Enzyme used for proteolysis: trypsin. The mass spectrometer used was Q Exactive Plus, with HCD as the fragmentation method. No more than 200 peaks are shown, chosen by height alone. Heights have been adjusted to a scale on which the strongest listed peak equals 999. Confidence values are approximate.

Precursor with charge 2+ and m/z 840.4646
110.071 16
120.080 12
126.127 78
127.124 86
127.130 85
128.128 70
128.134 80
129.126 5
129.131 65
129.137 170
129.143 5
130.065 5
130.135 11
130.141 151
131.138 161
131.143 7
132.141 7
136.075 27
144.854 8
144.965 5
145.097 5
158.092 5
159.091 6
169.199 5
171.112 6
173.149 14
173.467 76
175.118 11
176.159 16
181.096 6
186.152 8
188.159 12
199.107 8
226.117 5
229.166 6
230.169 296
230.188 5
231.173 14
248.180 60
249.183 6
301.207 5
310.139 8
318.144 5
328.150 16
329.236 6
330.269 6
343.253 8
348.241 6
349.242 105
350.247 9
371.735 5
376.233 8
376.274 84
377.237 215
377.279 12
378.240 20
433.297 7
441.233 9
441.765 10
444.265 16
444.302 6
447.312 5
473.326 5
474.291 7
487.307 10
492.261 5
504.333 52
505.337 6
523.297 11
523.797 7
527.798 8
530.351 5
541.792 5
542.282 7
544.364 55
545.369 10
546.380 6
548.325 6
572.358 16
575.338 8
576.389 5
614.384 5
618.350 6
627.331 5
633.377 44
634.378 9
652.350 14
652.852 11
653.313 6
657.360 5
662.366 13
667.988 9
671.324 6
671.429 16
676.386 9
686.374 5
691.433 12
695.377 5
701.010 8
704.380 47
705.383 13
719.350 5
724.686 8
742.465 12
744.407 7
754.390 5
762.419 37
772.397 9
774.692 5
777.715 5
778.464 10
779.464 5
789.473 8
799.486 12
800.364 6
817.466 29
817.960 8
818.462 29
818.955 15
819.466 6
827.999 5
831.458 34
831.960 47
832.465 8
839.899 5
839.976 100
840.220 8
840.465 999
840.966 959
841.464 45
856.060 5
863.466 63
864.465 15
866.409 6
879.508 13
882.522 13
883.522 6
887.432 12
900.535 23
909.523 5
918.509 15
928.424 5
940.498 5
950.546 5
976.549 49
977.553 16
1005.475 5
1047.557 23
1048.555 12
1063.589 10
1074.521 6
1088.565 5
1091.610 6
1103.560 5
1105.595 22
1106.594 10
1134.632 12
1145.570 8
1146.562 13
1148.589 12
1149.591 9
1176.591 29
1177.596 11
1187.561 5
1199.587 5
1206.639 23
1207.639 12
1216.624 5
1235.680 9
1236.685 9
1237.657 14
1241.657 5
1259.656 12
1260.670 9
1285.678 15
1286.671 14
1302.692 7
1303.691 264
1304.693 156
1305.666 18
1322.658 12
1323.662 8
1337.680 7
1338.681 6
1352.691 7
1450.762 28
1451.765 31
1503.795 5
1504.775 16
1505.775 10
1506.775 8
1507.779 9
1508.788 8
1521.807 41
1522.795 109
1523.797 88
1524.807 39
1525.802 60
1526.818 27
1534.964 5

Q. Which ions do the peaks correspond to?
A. y1 +K[+229.1629] 376.274 | y2 +Q 504.333 | y3 +E 633.377 | y4 +E 762.419 | y5 +T 863.466 | y6 +L 976.549 | y7 +E 1105.595 | y8 +T 1206.639 | y9 +P 1303.691 | y9++ 652.350 | b1 +[+229.1629]-F 377.237 | b2 +P 474.291 | b3 +T 575.338 | b4 +E 704.380 | b5 +L 817.466 | b6 +T 918.509 | b7 +E 1047.557 | b8 +E 1176.591 | y2-NH3 487.307 | y4-H2O 744.407 | y7-NH3 1088.565 | y9-H2O 1285.678 | b4-H2O 686.374 | a1 349.242 | a4 676.386 | a5 789.473 | p-H2O++ 831.458 | p-NH3++ 831.960 | p++ 840.465 | PT-CO internal 171.112 | PT-H2O internal 181.096 | PT internal 199.107 | PTE-H2O internal 310.139 | PTE internal 328.150 | PTEL internal 441.233 | PTELT internal 542.282 | PTELTE internal 671.324 | F immonium 120.080 | cleaved tag 230.169 | tag reporter 126.127 | tag reporter 127.124 | tag reporter 127.130 | tag reporter 128.128 | tag reporter 128.134 | tag reporter 129.126 | tag reporter 129.131 | tag reporter 129.137 | tag reporter 129.143 | tag reporter 130.135 | tag reporter 130.141 | tag reporter 131.138 | tag reporter 131.143 | tag reporter M+1 132.141 | cleaved tag M+1 231.173 | a1 M+1 350.247 | y1 M+1 377.279 | b1 M+1 378.240 | y2 M+1 505.337 | y3 M+1 634.378 | y9++ M+1 652.852 | b4 M+1 705.383 | p-NH3++ M+1 832.465 | p++ M+1 840.966 | p++ M+2 841.464 | y5 M+1 864.465 | y6 M+1 977.553 | b7 M+1 1048.555 | y7 M+1 1106.594 | b8 M+1 1177.596 | y8 M+1 1207.639 | y9-H2O M+1 1286.671 | y9 M+1 1304.693

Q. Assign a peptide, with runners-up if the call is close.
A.
1. [+229.1629]-FPTELTEEQK[+229.1629], probability 99%

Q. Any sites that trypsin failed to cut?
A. The peptide contains none.

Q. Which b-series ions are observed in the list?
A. b1, b2, b3, b4, b5, b6, b7 and b8.